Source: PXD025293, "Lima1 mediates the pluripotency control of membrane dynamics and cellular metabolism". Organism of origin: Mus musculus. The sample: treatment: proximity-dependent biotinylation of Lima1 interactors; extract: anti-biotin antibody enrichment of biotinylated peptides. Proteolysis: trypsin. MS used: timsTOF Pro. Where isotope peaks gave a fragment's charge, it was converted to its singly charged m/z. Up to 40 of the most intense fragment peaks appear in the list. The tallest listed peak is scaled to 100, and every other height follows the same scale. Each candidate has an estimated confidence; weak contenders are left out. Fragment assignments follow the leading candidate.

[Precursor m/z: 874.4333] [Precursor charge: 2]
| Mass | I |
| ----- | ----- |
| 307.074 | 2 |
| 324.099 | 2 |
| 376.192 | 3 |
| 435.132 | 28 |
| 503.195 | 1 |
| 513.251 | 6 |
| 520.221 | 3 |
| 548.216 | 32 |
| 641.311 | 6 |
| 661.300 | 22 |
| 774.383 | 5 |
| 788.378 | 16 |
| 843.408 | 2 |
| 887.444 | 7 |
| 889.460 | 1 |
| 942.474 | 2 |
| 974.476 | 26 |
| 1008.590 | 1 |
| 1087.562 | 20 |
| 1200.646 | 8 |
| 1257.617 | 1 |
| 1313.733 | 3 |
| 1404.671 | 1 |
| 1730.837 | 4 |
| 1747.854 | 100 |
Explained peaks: b2 307.074; y3 376.192; b3 435.132; y4 513.251; a4 520.221; b4 548.216; y5 641.311; b5 661.300; b6 774.383; y6 788.378; b7-H2O 843.408; y7 887.444; b8-H2O 942.474; y8 974.476; y9 1087.562; y10 1200.646; y11 1313.733; parent 1747.854
Best hit: C(pyrocam)YQLLLSVFQHSNR
Estimated confidence: 75%
Other contenders: other (prob. 25%)
Precursor neutral mass: 1746.852 Da